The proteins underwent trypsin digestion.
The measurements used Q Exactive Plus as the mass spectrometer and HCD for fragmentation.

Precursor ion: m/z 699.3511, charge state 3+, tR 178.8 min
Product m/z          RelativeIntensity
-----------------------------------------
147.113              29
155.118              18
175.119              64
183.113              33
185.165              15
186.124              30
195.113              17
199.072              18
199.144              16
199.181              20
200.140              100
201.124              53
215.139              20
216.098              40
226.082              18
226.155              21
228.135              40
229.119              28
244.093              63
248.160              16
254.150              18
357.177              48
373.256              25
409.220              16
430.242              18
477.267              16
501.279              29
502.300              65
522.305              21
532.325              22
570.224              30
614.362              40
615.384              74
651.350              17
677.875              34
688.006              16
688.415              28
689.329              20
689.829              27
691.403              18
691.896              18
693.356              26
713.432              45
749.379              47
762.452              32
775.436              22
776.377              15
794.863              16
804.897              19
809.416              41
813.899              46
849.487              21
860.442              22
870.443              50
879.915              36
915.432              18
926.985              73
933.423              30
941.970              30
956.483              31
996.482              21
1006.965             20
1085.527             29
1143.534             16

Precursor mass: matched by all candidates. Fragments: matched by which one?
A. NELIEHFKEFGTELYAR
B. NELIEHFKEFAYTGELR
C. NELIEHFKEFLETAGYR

A; NELIEHFKEFGTELYAR.

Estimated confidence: almost certain
Matched peaks:
175.119	y1
216.098	a2
226.082	b2-18
244.093	b2
357.177	b3
409.220	y3
522.305	y4
651.350	y5
693.356	precursor-18^3
749.379	y12^2
804.897	y13-18^2
809.416	y7
813.899	y13^2
870.443	y14^2
926.985	y15^2
956.483	y8
1085.527	y9